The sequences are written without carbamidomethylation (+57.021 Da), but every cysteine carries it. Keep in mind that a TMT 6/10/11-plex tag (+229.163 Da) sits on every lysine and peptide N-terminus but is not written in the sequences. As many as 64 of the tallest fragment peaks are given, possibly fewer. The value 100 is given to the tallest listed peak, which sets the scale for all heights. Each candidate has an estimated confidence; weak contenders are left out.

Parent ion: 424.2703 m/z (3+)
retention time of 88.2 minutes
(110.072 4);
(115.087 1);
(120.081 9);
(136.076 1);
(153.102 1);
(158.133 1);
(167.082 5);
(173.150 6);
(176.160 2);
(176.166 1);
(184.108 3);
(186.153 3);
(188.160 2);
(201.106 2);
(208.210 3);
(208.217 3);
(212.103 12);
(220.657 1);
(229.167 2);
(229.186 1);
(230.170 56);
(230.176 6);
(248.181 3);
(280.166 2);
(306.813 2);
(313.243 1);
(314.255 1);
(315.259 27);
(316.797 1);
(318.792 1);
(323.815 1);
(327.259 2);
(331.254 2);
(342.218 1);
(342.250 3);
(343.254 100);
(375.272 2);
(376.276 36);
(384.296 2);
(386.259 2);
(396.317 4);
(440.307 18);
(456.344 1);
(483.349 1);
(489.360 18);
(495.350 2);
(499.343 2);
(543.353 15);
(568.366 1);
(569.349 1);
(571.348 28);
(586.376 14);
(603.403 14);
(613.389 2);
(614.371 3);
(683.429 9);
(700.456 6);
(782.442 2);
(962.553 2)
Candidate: LPMPNLK
Assignment confidence: 0.99
Close rivals: none
Chemical formula: C53[13C]8H105N11[15N]2O13S; Explained intensity: 78%; Cleavages seen: 6 of 6; Organism: Homo sapiens; Order taken from the database: none
What each peak is:
y1 +K 376.276
y2 +L 489.360
y3 +N 603.403
y4 +P 700.456
b1 +L 343.254
b2 +P 440.307
b3 +M 571.348
b5 +PN 782.442
y3-NH3 586.376
y4-NH3 683.429
y4-NH3(2+) 342.218
a1 315.259
a3 543.353
int PN-CO 184.108
int PN 212.103
cleaved tag 230.170

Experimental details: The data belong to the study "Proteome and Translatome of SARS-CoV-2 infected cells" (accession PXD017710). The sample is from Homo sapiens. Conditions of this sample: run type: fraction series; material: cells; fraction: 8. Protease for the digest: trypsin. MS2 spectra: HCD, acquired on Q Exactive HF.